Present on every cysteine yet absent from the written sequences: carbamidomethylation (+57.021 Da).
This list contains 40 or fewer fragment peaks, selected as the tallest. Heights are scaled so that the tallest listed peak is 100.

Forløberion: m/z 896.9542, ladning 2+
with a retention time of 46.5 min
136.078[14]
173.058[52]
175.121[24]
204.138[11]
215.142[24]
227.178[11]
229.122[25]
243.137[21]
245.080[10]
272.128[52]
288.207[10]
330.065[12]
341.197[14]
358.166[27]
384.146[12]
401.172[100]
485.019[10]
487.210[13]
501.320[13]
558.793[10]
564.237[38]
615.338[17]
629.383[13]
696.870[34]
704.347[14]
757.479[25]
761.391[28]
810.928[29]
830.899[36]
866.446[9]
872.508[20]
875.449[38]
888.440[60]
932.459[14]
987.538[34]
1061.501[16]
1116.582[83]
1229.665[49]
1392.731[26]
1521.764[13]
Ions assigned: 136.078 = Imm-Y; 173.058 = b1; 175.121 = y1; 215.142 = internal IE-CO; 229.122 = internal VE; 243.137 = internal IE; 245.080 = internal ED; 272.128 = b2; 288.207 = y2; 358.166 = internal IED; 401.172 = b3; 501.320 = y4; 558.793 = y9++; 564.237 = b4; 615.338 = y10++; 629.383 = y5; 696.870 = y11++; 757.479 = y6; 761.391 = y12++; 810.928 = y13++; 872.508 = y7; 888.440 = precursor-NH3++; 987.538 = y8; 1116.582 = y9; 1229.665 = y10; 1392.731 = y11; 1521.764 = y12
Top hit: [Carbamyl]-EVEYIEDDKQNVIR [0.90]
Chemical formula: C76H121N21O29
Calculated mass: 1791.8639 Da
Precursor mass error: +16.7 ppm
Source protein: Small ribosomal subunit protein uS8 (rpsH, A0A1D2LJB2)
Protein positions: 48-61
Neutral mass: 1791.894 Da

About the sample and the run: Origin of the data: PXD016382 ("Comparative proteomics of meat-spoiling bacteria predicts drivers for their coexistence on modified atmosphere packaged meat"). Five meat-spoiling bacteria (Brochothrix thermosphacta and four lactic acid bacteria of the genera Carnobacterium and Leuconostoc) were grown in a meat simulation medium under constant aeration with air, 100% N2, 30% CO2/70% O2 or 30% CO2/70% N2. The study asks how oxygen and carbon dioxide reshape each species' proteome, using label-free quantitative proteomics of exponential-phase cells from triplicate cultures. Experimental condition: material: bacterial cells; medium: meat simulation medium; time: exponential growth phase. Digest: trypsin. Instrument: Q Exactive HF-X (fragmentation by HCD).